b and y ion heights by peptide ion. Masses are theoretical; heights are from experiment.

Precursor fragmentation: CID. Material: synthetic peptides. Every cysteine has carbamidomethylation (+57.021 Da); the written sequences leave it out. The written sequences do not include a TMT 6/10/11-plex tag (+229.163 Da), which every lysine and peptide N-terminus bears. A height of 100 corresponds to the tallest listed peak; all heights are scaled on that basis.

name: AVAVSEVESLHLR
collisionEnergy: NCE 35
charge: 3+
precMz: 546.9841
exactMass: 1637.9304
mz: [538.346,786.456,754.421,625.378,570.381,425.262,535.285,427.248,471.313,732.917,657.413,676.375,853.489,288.203,313.193,491.769,400.276,885.524,175.119,377.714,213.135,301.207,1014.567,1069.564,269.677,620.338,669.872,982.532]
i: [100.0,55.0,50.0,45.0,39.0,28.0,23.0,21.0,20.0,19.0,18.0,18.0,15.0,12.0,8.0,8.0,7.0,7.0,6.0,6.0,5.0,3.0,3.0,3.0,2.0,2.0,2.0,2.0]
ann: ["y4+","b6+","y6+","y5+","b4+","y3+","y9++","y7++","b3+","b12++","b5+","b11++","y7+","y2+","y5++","y8++","b2+","b7+","y1+","y6++","y3++","b1+","b8+","y9+","y4++","y11++","y12++","y8+"]

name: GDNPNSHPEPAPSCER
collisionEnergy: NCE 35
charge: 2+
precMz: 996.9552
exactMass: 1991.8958
mz: [1042.462,816.367,951.448,402.219,1177.544,1591.692,796.350,1477.649,648.277,1179.521,516.262,814.389,1345.633,727.357,909.899,945.409,1818.792,1266.553,853.863,613.314,673.320,719.314,1380.596,304.162,473.208,521.735,690.802,721.847,845.378,287.192,524.754,739.328,1529.718,1706.719]
i: [100.0,92.0,90.0,37.0,34.0,33.0,21.0,21.0,18.0,16.0,15.0,13.0,12.0,11.0,9.0,8.0,7.0,6.0,4.0,3.0,3.0,3.0,3.0,2.0,2.0,2.0,2.0,2.0,2.0,1.0,1.0,1.0,1.0,1.0]
ann: ["y9+","y7+","b7+","b2+","b9+","y14+","y14++","y13+","y5+","y10+","b3+","b6+","b11+","b5+","b15++","y8+","b15+","y11+","y15++","b4+","b11++","y6+","y12+","y2+","y8++","y9++","y12++","b12++","b14++","b1+","b8++","y13++","b13+","y15+"]

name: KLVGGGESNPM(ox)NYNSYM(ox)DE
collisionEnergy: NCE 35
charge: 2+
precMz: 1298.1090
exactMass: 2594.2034
mz: [1224.582,1300.763,799.581,1099.688,1167.069,587.428,968.504,1186.720,700.512,1012.020,911.482,937.324,1093.551,829.950,856.602,913.624,970.645,1658.894,1821.957,650.885,1544.851,772.929,774.261,1051.367,1397.815,1796.637,573.186,699.411,1198.403,1409.498,1496.530,1936.000]
i: [100.0,90.5,61.9,61.9,42.8,38.1,38.1,38.1,33.3,33.3,28.6,23.8,23.8,19.0,19.0,19.0,19.0,19.0,19.0,14.3,14.3,9.5,9.5,9.5,9.5,9.5,4.8,4.8,4.8,4.8,4.8,4.8]
ann: ["b18++","b9+","b3+","b7+","b17++","b1+","b14++","b8+","b2+","b15++","b13++","y7+","b16++","b12++","b4+","b5+","b6+","b12+","b13+","b9++","b11+","b11++","y6+","y8+","b10+","y16+","y4+","b10++","y9+","y11+","y12+","b14+"]

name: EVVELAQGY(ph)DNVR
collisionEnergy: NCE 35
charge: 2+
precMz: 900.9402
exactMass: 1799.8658
mz: [686.392,870.513,799.476,1002.404,458.281,803.308,1115.488,557.350,359.213,998.572,388.230,1413.650,1343.599,1442.667,1626.761,1244.531,558.248,746.287,1055.593,1298.623,1527.693,503.257,672.303,402.158,501.706,622.769,721.837,931.367,274.187,466.187]
i: [100.0,96.0,83.0,69.0,54.0,54.0,54.0,46.0,45.0,44.0,40.0,37.0,33.0,27.0,18.0,16.0,10.0,10.0,9.0,9.0,9.0,5.0,5.0,4.0,3.0,3.0,3.0,3.0,2.0,1.0]
ann: ["b4+","b6+","b5+","y8+","b2+","y6+","y9+","b3+","b1+","b7+","y3+","b10+","y11+","y12+","b12+","y10+","y9++","y5+","b8+","b9+","b11+","y4+","y11++","y6++","y8++","y10++","y12++","y7+","y2+","y7++"]